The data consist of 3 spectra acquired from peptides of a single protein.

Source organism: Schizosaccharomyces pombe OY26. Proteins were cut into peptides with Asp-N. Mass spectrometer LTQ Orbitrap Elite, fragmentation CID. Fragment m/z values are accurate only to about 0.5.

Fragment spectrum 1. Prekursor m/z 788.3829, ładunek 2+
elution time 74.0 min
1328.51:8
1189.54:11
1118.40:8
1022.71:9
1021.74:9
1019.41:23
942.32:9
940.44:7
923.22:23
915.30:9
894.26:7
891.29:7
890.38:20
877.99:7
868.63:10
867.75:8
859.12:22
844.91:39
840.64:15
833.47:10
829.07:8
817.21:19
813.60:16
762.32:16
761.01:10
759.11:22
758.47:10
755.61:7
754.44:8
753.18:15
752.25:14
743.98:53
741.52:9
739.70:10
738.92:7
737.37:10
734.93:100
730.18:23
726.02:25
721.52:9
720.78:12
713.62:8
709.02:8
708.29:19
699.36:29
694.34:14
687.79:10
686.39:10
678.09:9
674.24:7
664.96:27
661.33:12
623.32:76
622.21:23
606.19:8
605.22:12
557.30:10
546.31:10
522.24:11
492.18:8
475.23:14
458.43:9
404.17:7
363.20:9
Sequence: DTGIAVEGATDAARSAA
Match probability: 0.99
Interpreted peaks: 404.17 (y4), 475.23 (y5), 546.31 (y6), 661.33 (y7), 762.32 (y8), 833.47 (y9), 890.38 (y10), 1019.41 (y11), 1118.40 (y12), 1189.54 (y13), 557.30 (b6), 686.39 (b7), 915.30 (b10), 1328.51 (b14), 664.96 (b14^2), 743.98 (b16^2), 734.93 (b16-18^2), 891.29 (y10 M+1)

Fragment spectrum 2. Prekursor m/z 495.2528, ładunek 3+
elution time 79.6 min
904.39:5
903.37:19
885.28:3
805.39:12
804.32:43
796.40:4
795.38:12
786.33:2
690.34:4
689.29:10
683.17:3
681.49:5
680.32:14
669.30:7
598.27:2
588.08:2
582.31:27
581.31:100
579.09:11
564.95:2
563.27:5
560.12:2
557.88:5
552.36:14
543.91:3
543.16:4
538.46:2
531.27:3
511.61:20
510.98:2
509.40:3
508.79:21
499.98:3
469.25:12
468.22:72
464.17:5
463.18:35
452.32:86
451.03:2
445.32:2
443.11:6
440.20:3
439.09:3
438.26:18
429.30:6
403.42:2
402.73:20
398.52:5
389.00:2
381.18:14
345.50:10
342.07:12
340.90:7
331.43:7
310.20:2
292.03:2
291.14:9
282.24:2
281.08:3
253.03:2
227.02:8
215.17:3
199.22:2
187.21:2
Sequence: DHPIPEDVLSAYK
Match probability: 0.99
Interpreted peaks: 310.20 (y2), 381.18 (y3), 468.22 (y4), 581.31 (y5), 291.14 (y5^2), 680.32 (y6), 340.90 (y6^2), 795.38 (y7), 511.61 (y9^2), 253.03 (b2), 463.18 (b4), 689.29 (b6), 345.50 (b6^2), 804.32 (b7), 402.73 (b7^2), 903.37 (b8), 452.32 (b8^2), 508.79 (b9^2), 552.36 (b10^2), 669.30 (b12^2), 563.27 (y5-18), 464.17 (b4 M+1), 469.25 (y4 M+1), 582.31 (y5 M+1), 681.49 (y6 M+1), 690.34 (b6 M+1), 796.40 (y7 M+1), 805.39 (b7 M+1), 904.39 (b8 M+1)

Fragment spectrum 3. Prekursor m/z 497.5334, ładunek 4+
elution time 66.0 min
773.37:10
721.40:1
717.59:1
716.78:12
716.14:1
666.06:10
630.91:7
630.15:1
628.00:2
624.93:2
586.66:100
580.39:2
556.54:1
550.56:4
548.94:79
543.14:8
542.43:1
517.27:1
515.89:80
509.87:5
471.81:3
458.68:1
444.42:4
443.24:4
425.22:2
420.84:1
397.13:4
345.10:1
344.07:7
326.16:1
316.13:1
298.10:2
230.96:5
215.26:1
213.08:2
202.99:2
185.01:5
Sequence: DDLVLTAC[Carbamidomethyl]LAASRKRKGL
Match probability: 0.99
Interpreted peaks: 550.56 (y10^2), 666.06 (y12^2), 716.78 (y13^2), 773.37 (y14^2), 515.89 (y14^3), 548.94 (y15^3), 586.66 (y16^3), 624.93 (y17^3), 230.96 (b2), 344.07 (b3), 443.24 (b4), 213.08 (b2-18), 202.99 (a2)

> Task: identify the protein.
Plasma membrane ATPase 1 (pma1, P09627).

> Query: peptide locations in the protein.
DDLVLTACLAASRKRKGL (400-417), DHPIPEDVLSAYK (485-497), DTGIAVEGATDAARSAA (644-660).

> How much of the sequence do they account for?
Of 919 residues, they cover 48 (5%).